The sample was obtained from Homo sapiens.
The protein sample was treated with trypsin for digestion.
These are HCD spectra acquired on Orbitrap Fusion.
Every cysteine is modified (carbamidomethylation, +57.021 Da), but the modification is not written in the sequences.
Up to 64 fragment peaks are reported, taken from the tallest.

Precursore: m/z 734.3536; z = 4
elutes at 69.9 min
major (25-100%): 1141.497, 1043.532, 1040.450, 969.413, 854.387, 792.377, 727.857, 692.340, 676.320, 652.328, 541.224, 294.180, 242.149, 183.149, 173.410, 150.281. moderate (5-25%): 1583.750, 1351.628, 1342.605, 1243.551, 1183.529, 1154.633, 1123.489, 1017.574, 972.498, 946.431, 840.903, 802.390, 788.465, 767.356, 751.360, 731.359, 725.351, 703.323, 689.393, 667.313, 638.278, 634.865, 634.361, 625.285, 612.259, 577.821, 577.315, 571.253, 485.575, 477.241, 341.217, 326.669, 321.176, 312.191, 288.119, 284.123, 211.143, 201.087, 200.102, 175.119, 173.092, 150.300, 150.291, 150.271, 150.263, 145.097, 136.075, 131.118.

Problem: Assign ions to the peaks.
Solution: {"y3 +SSK": 321.176, "y6 +PAY": 652.328, "y6++": 326.669, "y7 +D": 767.356, "y8 +S": 854.387, "y9 +D": 969.413, "y10 +A": 1040.450, "y11 +T": 1141.497, "y11++": 571.253, "y13 +PI": 1351.628, "y13++": 676.320, "y19++": 946.431, "b2 +IQ": 242.149, "b3 +V": 341.217, "b9": 972.498, "b10 +A": 1043.532, "b14++": 692.340, "b15++ +A": 727.857, "b16 +E": 1583.750, "b16++": 792.377, "b17++ +P": 840.903, "y11-H2O": 1123.489, "y13-H2O++": 667.313, "b27-NH3++": 1342.605, "internal TA-CO": 145.097, "internal TA": 173.092, "internal PI-CO": 183.149, "internal AGA": 200.102, "internal EA": 201.087, "internal PI": 211.143, "internal APD": 284.123, "internal TAD": 288.119, "internal PIT-H2O": 294.180, "internal PIT": 312.191, "internal PDAGAE": 541.224, "Y immonium": 136.075}

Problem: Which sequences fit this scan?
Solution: IQVSSEKEAAPDAGAEPITADSDPAYSSK (near certain)

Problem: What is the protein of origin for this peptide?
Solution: Cell cycle and apoptosis regulator protein 2 (CCAR2, Q8N163), residues 281 to 309.

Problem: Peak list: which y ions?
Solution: y3, y6, y7, y8, y9, y10, y11, y13 and y19.